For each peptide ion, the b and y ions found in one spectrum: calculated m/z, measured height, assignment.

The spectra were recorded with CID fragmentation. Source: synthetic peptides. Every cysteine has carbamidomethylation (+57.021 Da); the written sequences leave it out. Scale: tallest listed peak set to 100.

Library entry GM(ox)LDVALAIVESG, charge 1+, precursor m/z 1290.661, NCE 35
532.244 1 b5
603.281 2 b6
688.388 4 y7
716.365 10 b7
759.425 5 y8
787.402 33 b8
900.486 72 b9
973.520 1 y10
999.554 67 b10
1086.604 5 y11
1128.597 67 b11
1215.629 100 b12

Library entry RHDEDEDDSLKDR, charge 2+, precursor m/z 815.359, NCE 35
409.194 25 b3
531.325 2 y4
538.237 9 b4
618.357 100 y5
653.264 48 b5
668.779 1 y11++
728.303 2 b12++
733.384 46 y6
737.308 11 y12++
782.306 8 b6
848.411 5 y7
897.333 48 b7
977.453 47 y8
1012.360 68 b8
1092.480 18 y9
1099.392 4 b9
1212.476 9 b10
1221.523 22 y10
1336.550 16 y11
1340.571 9 b11
1455.598 33 b12
1473.609 10 y12

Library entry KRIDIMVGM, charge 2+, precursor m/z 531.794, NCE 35
150.058 2 y1
207.080 21 y2
285.203 5 b2
306.148 18 y3
313.703 4 b5++
379.223 10 b6++
398.287 4 b3
428.757 100 b7++
437.189 8 y4
457.268 39 b8++
467.746 5 y8++
513.314 43 b4
550.273 7 y5
626.398 25 b5
757.439 58 b6
778.384 1 y7
856.507 51 b7
913.529 12 b8
934.485 4 y8

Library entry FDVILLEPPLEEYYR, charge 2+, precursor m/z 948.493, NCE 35
362.171 1 b3
475.255 3 b4
588.339 6 b5
630.288 1 y4
701.423 9 b6
830.466 41 b7
969.468 2 y7
1066.520 100 y8
1195.563 23 y9
1308.647 9 y10
1421.731 3 y11

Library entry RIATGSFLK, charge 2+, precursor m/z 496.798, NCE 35
147.113 9 y1
260.197 15 y2
270.192 1 b2
293.669 1 b6++
341.230 3 b3
407.265 5 y3
423.745 1 b8++
442.277 3 b4
551.319 3 y5
586.331 18 b6
652.366 3 y6
723.404 5 y7
733.399 96 b7
836.488 7 y8
846.483 100 b8

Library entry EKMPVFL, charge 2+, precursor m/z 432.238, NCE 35
132.102 30 y1
243.623 3 b4++
258.145 4 b2
279.170 100 y2
293.157 1 b5++
366.691 9 b6++
367.717 6 y6++
378.239 5 y3
389.185 5 b3
475.292 28 y4
585.307 11 b5
606.332 14 y5
732.375 13 b6

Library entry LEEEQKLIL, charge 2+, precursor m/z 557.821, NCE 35
243.134 10 b2
243.686 1 y4++
245.186 12 y2
358.270 4 y3
372.177 3 b3
379.190 1 b6++
435.732 30 b7++
436.758 8 y7++
486.365 5 y4
492.274 100 b8++
501.219 17 b4
614.424 4 y5
629.278 8 b5
743.466 5 y6
757.373 8 b6
870.457 54 b7
872.509 14 y7
983.541 29 b8
1001.551 1 y8